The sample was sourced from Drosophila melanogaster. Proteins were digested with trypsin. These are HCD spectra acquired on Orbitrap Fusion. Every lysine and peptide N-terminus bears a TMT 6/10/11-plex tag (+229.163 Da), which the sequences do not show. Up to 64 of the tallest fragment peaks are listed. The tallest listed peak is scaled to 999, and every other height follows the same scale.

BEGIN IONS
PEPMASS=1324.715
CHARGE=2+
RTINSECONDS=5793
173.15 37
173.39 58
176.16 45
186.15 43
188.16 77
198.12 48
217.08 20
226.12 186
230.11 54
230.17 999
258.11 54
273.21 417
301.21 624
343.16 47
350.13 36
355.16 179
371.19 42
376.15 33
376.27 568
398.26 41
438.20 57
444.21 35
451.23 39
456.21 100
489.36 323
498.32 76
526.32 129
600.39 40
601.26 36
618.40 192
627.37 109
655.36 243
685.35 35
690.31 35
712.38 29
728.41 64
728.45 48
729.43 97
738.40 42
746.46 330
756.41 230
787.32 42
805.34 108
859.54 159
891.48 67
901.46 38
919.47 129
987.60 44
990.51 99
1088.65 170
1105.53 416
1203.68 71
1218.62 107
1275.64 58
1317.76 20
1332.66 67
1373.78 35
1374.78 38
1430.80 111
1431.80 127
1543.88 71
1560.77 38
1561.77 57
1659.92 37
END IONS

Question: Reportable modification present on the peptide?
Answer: None to report.

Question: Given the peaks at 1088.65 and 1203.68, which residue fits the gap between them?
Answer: A difference of 115.03 is observed; it matches aspartate (D), residue mass 115.03.

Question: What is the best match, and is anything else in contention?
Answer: APQETYADIGGLDTQIQEIK
P(correct): 0.99
Next best: none found

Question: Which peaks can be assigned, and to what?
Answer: 376.27 [y1+ +K], 489.36 [y2+ +I], 618.40 [y3+ +E], 746.46 [y4+ +Q], 859.54 [y5+ +I], 987.60 [y6+ +Q], 1088.65 [y7+ +T], 1203.68 [y8+ +D], 1373.78 [y10+ +GL], 1430.80 [y11+ +G], 1543.88 [y12+ +I], 301.21 [b1+ +A], 398.26 [b2+ +P], 526.32 [b3+ +Q], 655.36 [b4+ +E], 756.41 [b5+ +T], 919.47 [b6+ +Y], 990.51 [b7+ +A], 1105.53 [b8+ +D], 1218.62 [b9+ +I], 1275.64 [b10+ +G], 1332.66 [b11+ +G], 1560.77 [b13+ +LD], 600.39 [y3-H2O+], 728.45 [y4-H2O+], 729.43 [y4-NH3+], 738.40 [b5-H2O+], 901.46 [b6-H2O+], 273.21 [a1+], 498.32 [a3+], 627.37 [a4+], 728.41 [a5+], 891.48 [a6+], 198.12 [int PQ-CO], 217.08 [int DT], 226.12 [int PQ], 230.11 [int TQ], 258.11 [int QE], 343.16 [int DIGG], 350.13 [int YAD], 355.16 [int PQE], 371.19 [int IQE], 456.21 [int PQET], 690.31 [int PQETYA], 230.17 [tag ion], 1374.78 [y10+ isotope], 1431.80 [y11+ isotope], 1561.77 [b13+ isotope]

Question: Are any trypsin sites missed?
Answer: None.

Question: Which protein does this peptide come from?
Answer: 26S proteasome regulatory subunit 4 (Rpt2, P48601), residues 178 to 197.

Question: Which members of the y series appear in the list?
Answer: y1, y2, y3, y4, y5, y6, y7, y8, y10, y11 and y12.

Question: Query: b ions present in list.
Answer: b1, b2, b3, b4, b5, b6, b7, b8, b9, b10, b11 and b13.